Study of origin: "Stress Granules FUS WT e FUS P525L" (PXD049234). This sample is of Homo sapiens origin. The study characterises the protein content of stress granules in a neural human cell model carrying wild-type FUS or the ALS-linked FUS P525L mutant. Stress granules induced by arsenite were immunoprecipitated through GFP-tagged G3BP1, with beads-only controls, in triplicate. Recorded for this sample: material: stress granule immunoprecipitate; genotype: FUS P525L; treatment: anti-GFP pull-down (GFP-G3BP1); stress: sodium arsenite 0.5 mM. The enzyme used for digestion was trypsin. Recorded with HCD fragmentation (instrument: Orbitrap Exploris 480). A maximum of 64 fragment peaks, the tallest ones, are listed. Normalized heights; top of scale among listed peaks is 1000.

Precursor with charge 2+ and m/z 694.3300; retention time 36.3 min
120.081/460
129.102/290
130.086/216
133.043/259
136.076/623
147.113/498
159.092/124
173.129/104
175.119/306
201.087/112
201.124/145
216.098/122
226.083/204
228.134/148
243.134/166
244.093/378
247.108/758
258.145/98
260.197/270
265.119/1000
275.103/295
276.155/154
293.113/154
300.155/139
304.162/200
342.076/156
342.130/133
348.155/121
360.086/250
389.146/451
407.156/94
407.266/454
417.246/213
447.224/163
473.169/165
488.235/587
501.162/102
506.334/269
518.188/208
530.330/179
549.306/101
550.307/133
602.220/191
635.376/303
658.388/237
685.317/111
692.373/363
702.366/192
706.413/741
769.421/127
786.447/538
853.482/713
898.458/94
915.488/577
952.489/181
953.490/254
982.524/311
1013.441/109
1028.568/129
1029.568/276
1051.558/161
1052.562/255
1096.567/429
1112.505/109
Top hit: C(pyrocam)SELEQQLLER 0.70
Fragment assignments:
120.081/460 = ?
129.102/290 = ?
130.086/216 = ?
133.043/259 = ?
136.076/623 = ?
147.113/498 = ?
159.092/124 = ?
173.129/104 = ?
175.119/306 = y_1
201.087/112 = ?
201.124/145 = ?
216.098/122 = ?
226.083/204 = ?
228.134/148 = ?
243.134/166 = ?
244.093/378 = ?
247.108/758 = ?
258.145/98 = ?
260.197/270 = ?
265.119/1000 = ?
275.103/295 = ?
276.155/154 = ?
293.113/154 = ?
300.155/139 = ?
304.162/200 = y_2
342.076/156 = b_3-H2O
342.130/133 = ?
348.155/121 = ?
360.086/250 = b_3
389.146/451 = ?
407.156/94 = ?
407.266/454 = ?
417.246/213 = y_3
447.224/163 = ?
473.169/165 = b_4
488.235/587 = ?
501.162/102 = ?
506.334/269 = ?
518.188/208 = ?
530.330/179 = y_4
549.306/101 = ?
550.307/133 = ?
602.220/191 = ?
635.376/303 = ?
658.388/237 = y_5
685.317/111 = ?
692.373/363 = ?
702.366/192 = ?
706.413/741 = ?
769.421/127 = y_6-NH3
786.447/538 = y_6
853.482/713 = ?
898.458/94 = y_7-NH3
915.488/577 = y_7
952.489/181 = ?
953.490/254 = ?
982.524/311 = ?
1013.441/109 = ?
1028.568/129 = y_8
1029.568/276 = ?
1051.558/161 = ?
1052.562/255 = ?
1096.567/429 = ?
1112.505/109 = ?